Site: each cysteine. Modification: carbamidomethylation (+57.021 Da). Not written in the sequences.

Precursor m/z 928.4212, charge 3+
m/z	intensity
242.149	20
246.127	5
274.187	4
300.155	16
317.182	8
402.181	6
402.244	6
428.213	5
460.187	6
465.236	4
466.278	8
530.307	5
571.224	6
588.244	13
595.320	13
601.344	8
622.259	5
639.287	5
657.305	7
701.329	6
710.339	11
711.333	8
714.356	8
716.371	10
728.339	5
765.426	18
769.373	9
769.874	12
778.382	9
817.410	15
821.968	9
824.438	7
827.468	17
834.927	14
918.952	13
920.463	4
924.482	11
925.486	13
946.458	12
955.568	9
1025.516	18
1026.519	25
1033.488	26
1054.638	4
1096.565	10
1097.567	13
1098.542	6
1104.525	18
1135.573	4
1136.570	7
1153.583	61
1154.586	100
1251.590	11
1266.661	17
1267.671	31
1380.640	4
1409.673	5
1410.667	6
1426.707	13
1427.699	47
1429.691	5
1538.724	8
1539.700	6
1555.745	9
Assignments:
* 274.187 = y2
* 402.244 = y3
* 530.307 = y4
* 601.344 = y5
* 639.287 = b6-H2O
* 657.305 = b6
* 716.371 = y6
* 728.339 = b7
* 817.410 = y7
* 946.458 = y8
* 1033.488 = y9
* 1104.525 = y10
* 1251.590 = y11
* 1380.640 = y12
* 1538.724 = y14
Candidates, best first: {"QNQQSAAGQGQFGTEFASETDAQQVR": "99%"}
Modifications: none | Formula: C114H175N37O45 | Monoisotopic mass: 2782.2543 Da | Precursor mass error: -4.5 ppm | Source protein: Small, acid-soluble spore protein gamma-type (BATR1942_01900, A0ABN3Z8U3) | Taxon: Bacillus atrophaeus | Order not fixed by the main ion series: Q1-A6, G8-F12, G13-T14, V25-R26
Further peaks fit a co-eluting peptide: GELQCIGATTLDEYRK [z=2] - b3 300.155, b4 428.213, y3 466.278, b5 588.244, y4 595.320, b6 701.329, y7 924.482, y9 1096.565, y10 1153.583, y11 1266.661, y12 1426.707

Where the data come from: Source species: Bacillus atrophaeus ATCC 9372. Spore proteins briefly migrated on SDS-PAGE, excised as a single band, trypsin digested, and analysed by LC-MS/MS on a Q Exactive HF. Recorded for this sample: strain: ATCC 9372; material: spores; extract: SDS-PAGE single band, trypsin digest. The peptides result from digestion with trypsin. The data come from Q Exactive HF.